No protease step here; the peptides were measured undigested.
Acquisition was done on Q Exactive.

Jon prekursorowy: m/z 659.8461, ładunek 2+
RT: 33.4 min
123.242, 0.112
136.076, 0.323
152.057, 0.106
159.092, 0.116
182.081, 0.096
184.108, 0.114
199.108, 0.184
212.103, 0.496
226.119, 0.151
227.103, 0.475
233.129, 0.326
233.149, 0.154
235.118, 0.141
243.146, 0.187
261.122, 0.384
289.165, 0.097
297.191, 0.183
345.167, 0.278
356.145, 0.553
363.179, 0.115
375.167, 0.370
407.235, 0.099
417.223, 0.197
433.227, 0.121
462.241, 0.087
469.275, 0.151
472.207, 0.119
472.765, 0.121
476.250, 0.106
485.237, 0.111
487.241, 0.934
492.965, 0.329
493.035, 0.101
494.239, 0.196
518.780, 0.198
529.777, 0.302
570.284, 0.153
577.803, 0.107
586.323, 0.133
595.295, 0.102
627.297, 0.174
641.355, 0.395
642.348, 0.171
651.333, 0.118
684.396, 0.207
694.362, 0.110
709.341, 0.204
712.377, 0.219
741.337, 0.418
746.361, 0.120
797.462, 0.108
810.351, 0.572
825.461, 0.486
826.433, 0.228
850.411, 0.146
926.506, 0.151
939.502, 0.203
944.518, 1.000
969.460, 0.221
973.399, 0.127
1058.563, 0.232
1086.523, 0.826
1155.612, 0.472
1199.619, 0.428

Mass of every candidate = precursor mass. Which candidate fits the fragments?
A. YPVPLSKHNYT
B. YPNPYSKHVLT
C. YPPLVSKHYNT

Which one? B, YPNPYSKHVLT.

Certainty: high, 99%
Ion assignments: Imm-Y 136.08, a2 233.13, y2 233.15, b2 261.12, b3 375.17, y4 469.28, y8^2+ 472.77, internal PYSK 476.25, b8-H2O^2+ 485.24, b8^2+ 494.24, y9^2+ 529.78, prec-NH3^2+ 651.33, y6 684.40, internal PYSKHV 712.38, b7 850.41, y8-H2O 926.51, y8 944.52, b8-H2O 969.46, y9 1058.56, b9 1086.52, y10 1155.61, b10 1199.62